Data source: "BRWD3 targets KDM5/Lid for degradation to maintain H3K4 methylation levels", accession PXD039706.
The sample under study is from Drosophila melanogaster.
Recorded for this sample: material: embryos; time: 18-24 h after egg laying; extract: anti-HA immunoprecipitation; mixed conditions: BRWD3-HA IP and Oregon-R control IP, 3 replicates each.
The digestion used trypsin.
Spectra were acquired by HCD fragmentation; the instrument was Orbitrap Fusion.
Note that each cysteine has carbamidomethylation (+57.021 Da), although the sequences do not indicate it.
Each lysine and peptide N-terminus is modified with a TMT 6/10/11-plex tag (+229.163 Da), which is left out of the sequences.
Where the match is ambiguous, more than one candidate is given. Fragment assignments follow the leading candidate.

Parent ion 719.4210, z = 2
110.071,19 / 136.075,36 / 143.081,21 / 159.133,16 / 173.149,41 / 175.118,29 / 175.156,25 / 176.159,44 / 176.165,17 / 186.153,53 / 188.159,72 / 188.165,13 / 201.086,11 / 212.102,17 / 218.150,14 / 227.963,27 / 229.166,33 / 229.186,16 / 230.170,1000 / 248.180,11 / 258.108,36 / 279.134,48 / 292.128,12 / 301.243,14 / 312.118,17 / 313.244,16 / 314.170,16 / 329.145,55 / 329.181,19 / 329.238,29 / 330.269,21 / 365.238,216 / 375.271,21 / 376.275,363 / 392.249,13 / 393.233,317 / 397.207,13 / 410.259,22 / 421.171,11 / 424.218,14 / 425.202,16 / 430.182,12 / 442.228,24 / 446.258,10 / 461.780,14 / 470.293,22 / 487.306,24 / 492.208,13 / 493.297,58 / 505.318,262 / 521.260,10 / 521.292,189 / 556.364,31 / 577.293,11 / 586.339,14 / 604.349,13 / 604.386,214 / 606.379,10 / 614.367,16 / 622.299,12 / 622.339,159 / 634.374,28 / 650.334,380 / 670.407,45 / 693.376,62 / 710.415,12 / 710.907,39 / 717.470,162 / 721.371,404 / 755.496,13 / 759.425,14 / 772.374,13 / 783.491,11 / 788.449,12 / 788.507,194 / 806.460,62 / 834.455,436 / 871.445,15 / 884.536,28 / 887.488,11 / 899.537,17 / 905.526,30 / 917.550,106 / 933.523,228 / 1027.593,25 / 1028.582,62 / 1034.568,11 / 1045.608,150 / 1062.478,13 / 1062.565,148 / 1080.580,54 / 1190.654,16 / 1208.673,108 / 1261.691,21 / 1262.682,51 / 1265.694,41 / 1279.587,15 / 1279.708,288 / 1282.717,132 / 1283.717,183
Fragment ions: y1+ +K 376.275, y2+ +E 505.318, y3+ +V 604.386, y4+ +L 717.470, y5+ +A 788.507, y6+ +Q[+0.9840] 917.550, y7+ +Q 1045.608, b1+ +Y 393.233, b2+ +Q 521.292, b3+ +Q[+0.9840] 650.334, b4+ +A 721.371, b5+ +L 834.455, b6+ +V 933.523, b7+ +E 1062.565, y2-H2O+ 487.306, y6-H2O+ 899.537, y7-H2O+ 1027.593, y7-NH3+ 1028.582, a1+ 365.238, a2+ 493.297, a3+ 622.339, a4+ 693.376, a5+ 806.460, a6+ 905.526, a7+ 1034.568, precursor-H2O++ 710.415, precursor-NH3++ 710.907, internal Q[+0.9840]A 201.086, internal QQ[+0.9840] 258.108, internal Q[+0.9840]AL 314.170, internal QQ[+0.9840]A 329.145, internal QQ[+0.9840]AL 442.228, imm. Y 136.075, whole tag 230.170
Putative peptide: YQQ[+0.9840]ALVEK
Estimated confidence: 99%
Modified residues: deamidation on Q3
Elemental formula: C60[13C]8H110N12[15N]2O19
Monoisotopic mass: 1436.8281 Da
Mass error: -0.4 ppm
Intensity explained: 73%
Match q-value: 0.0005
Residues whose order the peaks leave open: none